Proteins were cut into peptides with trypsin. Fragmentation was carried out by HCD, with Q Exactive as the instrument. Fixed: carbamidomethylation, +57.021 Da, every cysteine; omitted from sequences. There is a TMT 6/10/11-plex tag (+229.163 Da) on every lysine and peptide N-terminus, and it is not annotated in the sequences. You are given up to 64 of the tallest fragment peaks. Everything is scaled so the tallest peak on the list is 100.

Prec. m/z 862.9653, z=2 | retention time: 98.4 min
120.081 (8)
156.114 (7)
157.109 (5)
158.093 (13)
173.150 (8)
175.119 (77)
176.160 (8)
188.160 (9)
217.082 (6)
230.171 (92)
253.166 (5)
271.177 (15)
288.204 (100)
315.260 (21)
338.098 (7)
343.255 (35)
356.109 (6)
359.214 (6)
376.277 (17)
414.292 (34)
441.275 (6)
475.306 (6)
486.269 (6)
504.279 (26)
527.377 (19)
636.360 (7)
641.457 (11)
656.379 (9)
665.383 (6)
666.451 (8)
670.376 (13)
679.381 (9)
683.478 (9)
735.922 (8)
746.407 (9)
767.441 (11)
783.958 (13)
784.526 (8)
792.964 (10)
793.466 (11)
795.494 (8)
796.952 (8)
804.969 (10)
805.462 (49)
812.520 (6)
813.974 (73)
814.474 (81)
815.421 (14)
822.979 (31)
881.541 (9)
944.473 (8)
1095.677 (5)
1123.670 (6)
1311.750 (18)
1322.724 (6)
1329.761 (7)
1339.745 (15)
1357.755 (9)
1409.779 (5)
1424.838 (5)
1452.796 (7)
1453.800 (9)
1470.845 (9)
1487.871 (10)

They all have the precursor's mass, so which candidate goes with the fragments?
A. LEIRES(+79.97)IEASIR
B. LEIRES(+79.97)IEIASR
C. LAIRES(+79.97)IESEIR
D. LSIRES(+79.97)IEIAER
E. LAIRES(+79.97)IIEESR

C fits best.

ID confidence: almost certain
Annotation: {"y2": 288.20, "cleaved tag": 230.17, "precursor-98^2 13C": 814.47, "y1": 175.12, "precursor-98^2": 813.97, "b1": 343.26, "b2": 414.29, "y4": 504.28, "a1": 315.26, "b3": 527.38, "b10-98": 1339.75, "y2-17": 271.18, "y7-98": 815.42, "b10-98^2": 670.38, "y1-17": 158.09, "y6": 746.41, "b4": 683.48, "b6-98": 881.54, "b4-17": 666.45, "a5": 784.53, "b5-17": 795.49, "y8-98": 944.47, "b8-98": 1123.67, "int. ES": 217.08, "b6-98^2": 441.28, "b5": 812.52, "y4-18": 486.27, "y1-18": 157.11}